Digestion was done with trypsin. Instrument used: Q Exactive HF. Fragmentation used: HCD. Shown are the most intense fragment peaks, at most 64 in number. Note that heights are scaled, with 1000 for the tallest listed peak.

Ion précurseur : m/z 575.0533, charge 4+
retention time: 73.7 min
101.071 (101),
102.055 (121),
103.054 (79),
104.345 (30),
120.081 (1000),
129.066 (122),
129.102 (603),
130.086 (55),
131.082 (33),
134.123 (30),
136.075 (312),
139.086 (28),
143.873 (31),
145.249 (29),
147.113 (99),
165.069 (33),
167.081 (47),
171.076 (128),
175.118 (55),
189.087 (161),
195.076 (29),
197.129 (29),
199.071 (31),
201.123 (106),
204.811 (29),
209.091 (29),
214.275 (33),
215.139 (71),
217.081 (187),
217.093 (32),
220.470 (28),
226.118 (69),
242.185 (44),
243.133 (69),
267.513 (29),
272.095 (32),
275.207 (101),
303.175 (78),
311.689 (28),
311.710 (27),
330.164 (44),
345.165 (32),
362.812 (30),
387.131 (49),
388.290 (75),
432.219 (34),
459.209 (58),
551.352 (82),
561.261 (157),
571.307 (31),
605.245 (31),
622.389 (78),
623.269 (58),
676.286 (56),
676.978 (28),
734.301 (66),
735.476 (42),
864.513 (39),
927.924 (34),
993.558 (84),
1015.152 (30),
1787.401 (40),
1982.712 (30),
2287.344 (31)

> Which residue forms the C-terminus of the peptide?
That is lysine (K).

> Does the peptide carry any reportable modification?
Reportable modification: yes; oxidation on M5.

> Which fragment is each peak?
147.113 y1
275.207 y2
388.290 y3
551.352 y4
622.389 y5
735.476 y6
864.513 y7
993.558 y8
217.081 b2
330.164 b3
459.209 b4
734.301 b6
129.102 y1-H2O
130.086 y1-NH3
199.071 b2-H2O
189.087 a2
101.071 imm. Q
102.055 imm. E
136.075 imm. Y

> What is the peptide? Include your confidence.
TDLEM[+15.9949]QIESLKEELAYLKK, confident, 99%

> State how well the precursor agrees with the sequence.
Theoretical m/z = 575.0541, thus error = -1.4 ppm.

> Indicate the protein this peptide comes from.
Keratin, type I cytoskeletal 19 (Krt19, P19001), residues 201 to 219.

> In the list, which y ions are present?
y1, y2, y3, y4, y5, y6, y7 and y8.